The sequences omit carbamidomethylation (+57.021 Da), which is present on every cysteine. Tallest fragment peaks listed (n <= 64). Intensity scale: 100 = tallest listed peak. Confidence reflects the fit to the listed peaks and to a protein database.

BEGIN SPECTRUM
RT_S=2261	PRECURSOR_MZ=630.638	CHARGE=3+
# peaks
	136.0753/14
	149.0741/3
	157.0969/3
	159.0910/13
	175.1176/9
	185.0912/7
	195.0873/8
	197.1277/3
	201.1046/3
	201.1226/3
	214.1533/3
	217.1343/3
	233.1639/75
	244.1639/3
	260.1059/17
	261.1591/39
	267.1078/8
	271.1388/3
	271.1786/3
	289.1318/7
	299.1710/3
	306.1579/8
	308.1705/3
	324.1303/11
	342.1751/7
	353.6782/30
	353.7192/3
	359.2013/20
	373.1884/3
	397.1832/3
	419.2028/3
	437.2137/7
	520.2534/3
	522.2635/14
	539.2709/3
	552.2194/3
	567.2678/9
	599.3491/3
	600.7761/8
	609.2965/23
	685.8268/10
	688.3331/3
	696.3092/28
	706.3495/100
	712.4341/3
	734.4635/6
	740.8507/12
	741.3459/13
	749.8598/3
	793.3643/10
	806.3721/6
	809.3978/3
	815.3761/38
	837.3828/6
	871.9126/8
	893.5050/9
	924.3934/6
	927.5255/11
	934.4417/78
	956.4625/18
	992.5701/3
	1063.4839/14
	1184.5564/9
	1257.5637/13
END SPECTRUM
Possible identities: {"FLMQIGHEPMPSYPSR": "99%"}
Modifications: none | Calculated mass: 1888.8964 Da | Bonds covered: 14 of 15 | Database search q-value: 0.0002 | Stretches of unproven order: P14-S15
Matched peaks:
- 175.1176: y1
- 359.2013: y3
- 522.2635: y4
- 609.2965: y5
- 706.3495: y6
- 353.6782: y6²⁺
- 837.3828: y7
- 419.2028: y7²⁺
- 934.4417: y8
- 1063.4839: y9
- 600.7761: y10²⁺
- 1257.5637: y11
- 685.8268: y12²⁺
- 749.8598: y13²⁺
- 815.3761: y14²⁺
- 871.9126: y15²⁺
- 261.1591: b2
- 520.2534: b4
- 956.4625: b8
- 1184.5564: b10
- 342.1751: y3-NH3
- 688.3331: y6-H2O
- 740.8507: y13-H2O²⁺
- 741.3459: y13-NH3²⁺
- 806.3721: b14-NH3²⁺
- 233.1639: a2
- 157.0969: internal PS-CO
- 185.0912: internal PS
- 195.0873: internal GH
- 260.1059: internal MQ
- 267.1078: internal HE
- 299.1710: internal QIG
- 308.1705: internal IGH
- 324.1303: internal GHE
- 373.1884: internal LMQ
- 437.2137: internal IGHE
- 136.0753: imm. Y

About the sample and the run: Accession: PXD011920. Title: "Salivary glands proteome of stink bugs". Recorded for this sample: material: salivary glands (mature females); extract: soluble protein, trypsin digest. Protease: trypsin. Instrument = Q Exactive Plus.